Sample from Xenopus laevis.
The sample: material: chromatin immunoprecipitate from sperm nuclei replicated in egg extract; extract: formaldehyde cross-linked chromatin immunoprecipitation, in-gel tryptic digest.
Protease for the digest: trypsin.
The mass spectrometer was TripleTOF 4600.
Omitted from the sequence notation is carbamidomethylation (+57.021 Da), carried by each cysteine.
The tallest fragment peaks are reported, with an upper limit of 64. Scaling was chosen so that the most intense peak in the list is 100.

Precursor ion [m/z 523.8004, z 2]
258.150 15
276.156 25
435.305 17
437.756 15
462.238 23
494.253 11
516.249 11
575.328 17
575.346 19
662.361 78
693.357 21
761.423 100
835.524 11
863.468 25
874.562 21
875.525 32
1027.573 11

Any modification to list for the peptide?
No, nothing to report.

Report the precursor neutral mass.
1045.586 Da, calculated as (m/z − 1.00728) × 2.

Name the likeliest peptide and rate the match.
- TAIVSLWEK (very strong)

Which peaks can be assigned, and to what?
y2-H2O = 258.150 | y2 = 276.156 | y7++ = 437.756 | y3 = 462.238 | SLWE internal = 516.249 | y4 = 575.328 | y5 = 662.361 | y6 = 761.423

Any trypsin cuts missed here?
None were missed.

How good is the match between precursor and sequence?
From the calculated m/z, 523.7977, an error of +5.2 ppm follows.

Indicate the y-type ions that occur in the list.
y2, y3, y4, y5, y6 and y7.